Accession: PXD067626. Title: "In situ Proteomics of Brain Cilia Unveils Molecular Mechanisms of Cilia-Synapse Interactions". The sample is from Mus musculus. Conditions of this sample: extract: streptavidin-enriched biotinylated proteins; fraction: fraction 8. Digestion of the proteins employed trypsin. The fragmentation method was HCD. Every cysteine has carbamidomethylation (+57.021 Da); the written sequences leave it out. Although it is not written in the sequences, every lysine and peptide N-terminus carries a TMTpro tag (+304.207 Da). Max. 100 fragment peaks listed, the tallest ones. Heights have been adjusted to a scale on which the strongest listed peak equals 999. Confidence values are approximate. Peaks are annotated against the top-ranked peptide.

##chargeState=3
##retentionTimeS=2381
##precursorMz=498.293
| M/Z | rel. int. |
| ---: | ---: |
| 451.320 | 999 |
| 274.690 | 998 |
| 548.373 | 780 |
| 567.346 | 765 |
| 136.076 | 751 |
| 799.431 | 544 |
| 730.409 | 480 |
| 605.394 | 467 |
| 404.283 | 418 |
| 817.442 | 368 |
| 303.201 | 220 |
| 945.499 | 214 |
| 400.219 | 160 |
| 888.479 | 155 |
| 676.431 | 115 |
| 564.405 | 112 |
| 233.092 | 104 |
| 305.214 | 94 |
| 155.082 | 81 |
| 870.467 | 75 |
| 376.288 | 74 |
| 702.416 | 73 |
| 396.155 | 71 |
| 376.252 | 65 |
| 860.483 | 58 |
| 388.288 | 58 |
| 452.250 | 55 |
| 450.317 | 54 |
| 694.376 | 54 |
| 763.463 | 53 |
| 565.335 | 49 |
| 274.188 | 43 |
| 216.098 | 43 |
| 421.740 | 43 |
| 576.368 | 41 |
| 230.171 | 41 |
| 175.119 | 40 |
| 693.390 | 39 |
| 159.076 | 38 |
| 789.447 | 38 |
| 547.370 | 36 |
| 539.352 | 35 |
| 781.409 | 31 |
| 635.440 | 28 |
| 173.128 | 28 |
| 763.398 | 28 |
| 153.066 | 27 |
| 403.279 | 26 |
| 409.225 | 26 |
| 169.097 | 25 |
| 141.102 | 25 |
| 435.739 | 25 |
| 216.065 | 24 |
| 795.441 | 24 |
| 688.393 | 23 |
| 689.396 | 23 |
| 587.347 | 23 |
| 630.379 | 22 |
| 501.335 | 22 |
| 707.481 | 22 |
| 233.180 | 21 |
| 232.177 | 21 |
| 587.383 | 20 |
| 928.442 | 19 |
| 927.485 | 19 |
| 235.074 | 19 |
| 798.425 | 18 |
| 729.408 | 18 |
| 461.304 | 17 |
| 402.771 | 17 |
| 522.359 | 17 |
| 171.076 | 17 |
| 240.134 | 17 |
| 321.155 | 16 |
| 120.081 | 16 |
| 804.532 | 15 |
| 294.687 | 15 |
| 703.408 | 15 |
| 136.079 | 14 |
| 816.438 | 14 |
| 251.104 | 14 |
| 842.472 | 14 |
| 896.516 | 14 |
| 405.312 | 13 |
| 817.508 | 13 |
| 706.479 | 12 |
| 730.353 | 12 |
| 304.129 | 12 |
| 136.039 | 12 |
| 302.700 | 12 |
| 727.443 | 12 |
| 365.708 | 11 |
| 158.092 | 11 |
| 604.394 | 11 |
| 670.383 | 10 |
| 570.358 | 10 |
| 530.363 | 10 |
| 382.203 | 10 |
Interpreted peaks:
imm Y: 136.076
internal GP: 155.082
internal SA: 159.076
internal SAG: 216.098
internal YS-H2O: 233.092
internal YS: 251.104
y2++: 274.690
y3-NH3++: 294.687
y3++: 303.201
intact tag: 305.214
a1: 376.288
b1: 404.283
y1: 451.320
y2-H2O: 530.363
a2: 539.352
y2: 548.373
b2: 567.346
y3-H2O: 587.383
y3: 605.394
y4: 676.431
a3: 702.416
b3: 730.409
y5: 763.463
a4: 789.447
b4-H2O: 799.431
b4: 817.442
a5: 860.483
b5-H2O: 870.467
b5: 888.479
b6-H2O: 927.485
b6: 945.499
Proposed sequence: VYYSAGPK, confident, 99%
Calculated monoisotopic mass: 1491.8583 Da
Bonds covered: 7 of 7
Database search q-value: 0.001
Precursor neutral mass: 1491.857 Da
Stretches of unproven order: none